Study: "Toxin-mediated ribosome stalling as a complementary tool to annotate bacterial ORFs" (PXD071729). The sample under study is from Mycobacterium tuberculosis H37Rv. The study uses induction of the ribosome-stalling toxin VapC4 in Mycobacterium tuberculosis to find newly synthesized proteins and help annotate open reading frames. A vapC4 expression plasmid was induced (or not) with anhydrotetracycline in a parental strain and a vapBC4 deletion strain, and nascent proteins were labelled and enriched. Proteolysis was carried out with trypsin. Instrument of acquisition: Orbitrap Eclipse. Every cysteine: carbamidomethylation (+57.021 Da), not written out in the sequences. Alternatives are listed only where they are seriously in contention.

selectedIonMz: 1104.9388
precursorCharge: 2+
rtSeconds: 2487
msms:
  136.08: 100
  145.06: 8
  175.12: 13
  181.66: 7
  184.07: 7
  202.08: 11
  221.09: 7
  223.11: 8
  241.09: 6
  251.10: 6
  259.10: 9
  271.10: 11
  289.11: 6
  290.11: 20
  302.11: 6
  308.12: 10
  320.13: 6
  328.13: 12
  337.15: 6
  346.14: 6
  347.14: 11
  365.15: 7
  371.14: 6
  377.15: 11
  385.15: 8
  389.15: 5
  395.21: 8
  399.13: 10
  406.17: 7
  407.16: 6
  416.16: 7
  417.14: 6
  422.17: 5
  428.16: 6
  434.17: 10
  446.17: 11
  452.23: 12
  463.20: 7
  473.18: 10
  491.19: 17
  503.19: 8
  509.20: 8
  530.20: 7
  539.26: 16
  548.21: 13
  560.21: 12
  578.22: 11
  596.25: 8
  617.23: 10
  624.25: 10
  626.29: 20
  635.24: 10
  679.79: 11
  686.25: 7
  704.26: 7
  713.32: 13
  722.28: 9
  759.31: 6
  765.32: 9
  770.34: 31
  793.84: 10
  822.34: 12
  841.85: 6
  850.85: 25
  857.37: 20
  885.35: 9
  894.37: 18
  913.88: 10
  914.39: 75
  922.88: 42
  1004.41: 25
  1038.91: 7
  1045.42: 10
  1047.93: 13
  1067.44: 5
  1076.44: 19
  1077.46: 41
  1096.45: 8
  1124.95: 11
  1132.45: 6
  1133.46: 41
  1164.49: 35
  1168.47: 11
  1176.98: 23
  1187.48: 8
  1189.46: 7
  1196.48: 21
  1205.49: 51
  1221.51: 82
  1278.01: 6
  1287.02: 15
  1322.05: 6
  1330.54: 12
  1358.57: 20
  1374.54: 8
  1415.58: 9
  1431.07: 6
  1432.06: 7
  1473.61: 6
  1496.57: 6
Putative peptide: GGSYGSGGGGGGHGSYGSGSSSGGYR
Est. probability: 0.90
Runners-up: n/a
Modifications: none; Elemental formula: C88H125N31O37; Matched intensity: 63%; Bonds covered: 23 of 25; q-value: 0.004; Source protein: Keratin, type II cytoskeletal 1 (KRT1, P04264); Peptide ends: one end was not made by the enzyme; Order not shown by the fragments: G24-Y25
Assigned peaks:
136.08: immonium Y
145.06: internal GS
175.12: y1
184.07: b3-H2O
202.08: b3
221.09: internal YG
223.11: internal SY-CO
251.10: internal SY
259.10: internal GSGG
289.11: internal GSGS
290.11: internal GSY-H2O
308.12: internal GSY
337.15: a4
347.14: b4-H2O
365.15: b4
395.21: y3
422.17: b5
452.23: y4
491.19: b6-H2O
509.20: b6
539.26: y5
548.21: b7-H2O
626.29: y6
679.79: y14^2+
713.32: y7
765.32: y17^2+
770.34: y8
793.84: y18^2+
822.34: y19^2+
841.85: y20-H2O^2+
850.85: y20^2+
857.37: y9
894.37: y21^2+
913.88: y22-H2O^2+
914.39: y10
922.88: y22^2+
1004.41: y23^2+
1038.91: y24-H2O^2+
1045.42: b14
1047.93: y24^2+
1067.44: y25-H2O^2+
1076.44: y25^2+
1077.46: y11
1132.45: b15
1164.49: y12
1221.51: y13
1358.57: y14
1415.58: y15
1496.57: b19